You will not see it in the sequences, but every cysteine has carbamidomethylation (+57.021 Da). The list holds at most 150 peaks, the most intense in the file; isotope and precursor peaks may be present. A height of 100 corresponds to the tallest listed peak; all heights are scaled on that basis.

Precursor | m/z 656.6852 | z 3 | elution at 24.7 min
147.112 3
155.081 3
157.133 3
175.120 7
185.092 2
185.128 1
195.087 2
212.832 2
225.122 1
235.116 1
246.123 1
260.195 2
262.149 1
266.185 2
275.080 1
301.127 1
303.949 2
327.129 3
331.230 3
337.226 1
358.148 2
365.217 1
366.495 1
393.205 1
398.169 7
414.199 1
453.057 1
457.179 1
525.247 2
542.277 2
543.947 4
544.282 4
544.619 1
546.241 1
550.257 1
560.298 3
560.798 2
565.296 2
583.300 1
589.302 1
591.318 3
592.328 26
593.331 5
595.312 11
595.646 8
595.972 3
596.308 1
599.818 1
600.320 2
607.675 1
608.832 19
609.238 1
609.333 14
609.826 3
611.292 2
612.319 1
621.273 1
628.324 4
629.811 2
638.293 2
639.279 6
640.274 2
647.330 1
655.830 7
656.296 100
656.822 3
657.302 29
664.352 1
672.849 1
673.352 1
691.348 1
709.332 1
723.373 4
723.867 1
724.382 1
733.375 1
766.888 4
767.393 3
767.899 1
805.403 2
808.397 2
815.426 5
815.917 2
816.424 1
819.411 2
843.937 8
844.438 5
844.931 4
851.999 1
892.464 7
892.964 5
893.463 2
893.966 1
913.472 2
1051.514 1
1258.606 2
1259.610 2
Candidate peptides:
1) ALPGPSTQPPATPTSPHRR | 99%
PTMs: none
Mass error: +0.0 ppm
Intensity explained: 30%
Bond coverage: 10 of 18
Protein's organism: Mus musculus
Measured neutral mass: 1967.034 Da
Fragment matches: 157.133 (a2); 175.120 (y1); 185.128 (b2); 365.217 (internal-LPGP); 414.199 (internal-PSTQ); 560.298 (y10^2); 560.798 (y10^2 isotope); 565.296 (internal-PPATPT); 595.312 (y17^3); 595.646 (y17^3 isotope); 599.818 (y11-H2O^2); 600.320 (y11-NH3^2); 608.832 (y11^2); 609.333 (y11^2 isotope); 664.352 (y12-NH3^2); 672.849 (y12^2); 673.352 (y12^2 isotope); 723.373 (y13^2); 766.888 (y14^2); 767.393 (y14^2 isotope); 767.899 (y14^2 2nd isotope); 815.426 (y15^2); 819.411 (b17^2); 843.937 (y16^2); 844.438 (y16^2 isotope); 892.464 (y17^2); 892.964 (y17^2 isotope); 893.463 (y17^2 2nd isotope); 893.966 (y17^2 3rd isotope)

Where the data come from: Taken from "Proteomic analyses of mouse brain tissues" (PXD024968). Material from Mus musculus was analysed. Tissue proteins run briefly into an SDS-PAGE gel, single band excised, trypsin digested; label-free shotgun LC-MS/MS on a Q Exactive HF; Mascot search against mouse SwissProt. The digest was prepared with trypsin. Instrument: Q Exactive HF, HCD.